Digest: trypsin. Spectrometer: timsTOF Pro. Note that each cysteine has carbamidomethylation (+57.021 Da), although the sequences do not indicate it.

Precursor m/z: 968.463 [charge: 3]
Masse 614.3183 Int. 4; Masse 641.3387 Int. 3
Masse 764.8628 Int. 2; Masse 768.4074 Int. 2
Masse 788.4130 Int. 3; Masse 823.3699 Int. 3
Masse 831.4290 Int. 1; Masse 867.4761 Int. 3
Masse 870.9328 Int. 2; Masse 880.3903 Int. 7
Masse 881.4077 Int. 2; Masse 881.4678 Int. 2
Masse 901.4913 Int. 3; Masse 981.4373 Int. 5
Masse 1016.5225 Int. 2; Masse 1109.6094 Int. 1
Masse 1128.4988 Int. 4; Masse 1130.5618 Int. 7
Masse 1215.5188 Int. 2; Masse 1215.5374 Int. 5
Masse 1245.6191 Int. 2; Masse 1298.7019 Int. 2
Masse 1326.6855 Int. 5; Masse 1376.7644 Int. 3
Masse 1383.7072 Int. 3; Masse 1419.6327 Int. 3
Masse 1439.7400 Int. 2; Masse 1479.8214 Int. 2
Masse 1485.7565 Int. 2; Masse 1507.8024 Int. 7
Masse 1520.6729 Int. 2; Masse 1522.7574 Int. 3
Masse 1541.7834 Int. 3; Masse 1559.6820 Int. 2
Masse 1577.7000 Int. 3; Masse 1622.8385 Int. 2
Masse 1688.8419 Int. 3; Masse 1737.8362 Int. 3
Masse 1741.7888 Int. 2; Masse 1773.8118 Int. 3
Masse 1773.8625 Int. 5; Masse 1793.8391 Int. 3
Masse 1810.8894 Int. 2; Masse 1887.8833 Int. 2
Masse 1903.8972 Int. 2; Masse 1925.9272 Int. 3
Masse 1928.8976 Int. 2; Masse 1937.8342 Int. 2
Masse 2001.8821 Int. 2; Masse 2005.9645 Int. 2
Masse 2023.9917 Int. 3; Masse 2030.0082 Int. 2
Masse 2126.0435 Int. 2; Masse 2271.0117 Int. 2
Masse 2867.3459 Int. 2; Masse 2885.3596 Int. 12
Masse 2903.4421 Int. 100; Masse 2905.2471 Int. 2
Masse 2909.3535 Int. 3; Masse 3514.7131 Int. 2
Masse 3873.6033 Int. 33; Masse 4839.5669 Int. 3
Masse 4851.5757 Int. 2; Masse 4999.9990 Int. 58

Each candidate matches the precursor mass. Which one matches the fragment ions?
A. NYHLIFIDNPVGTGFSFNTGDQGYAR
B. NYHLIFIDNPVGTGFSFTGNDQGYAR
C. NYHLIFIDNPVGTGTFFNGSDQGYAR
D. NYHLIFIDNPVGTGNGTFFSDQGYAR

Option B: NYHLIFIDNPVGTGFSFTGNDQGYAR. Matched b and y fragment ions: 18 for A, 21 for B, 14 for C and 14 for D.

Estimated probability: 99%
Peaks accounted for: y7+ (823.3699), y8+ (880.3903), y9+ (981.4373), y10+ (1128.4988), y11+ (1215.5374), y13+ (1419.6327), y14+ (1520.6729), y15+ (1577.7000), y17+ (1773.8118), y18+ (1887.8833), b5+ (641.3387), b6+ (788.4130), b7+ (901.4913), b8+ (1016.5225), b9+ (1130.5618), b10++ (614.3183), b11+ (1326.6855), b12+ (1383.7072), b14+ (1541.7834), b15+ (1688.8419), b18+ (2023.9917), y15-H2O+ (1559.6820), b18-H2O+ (2005.9645)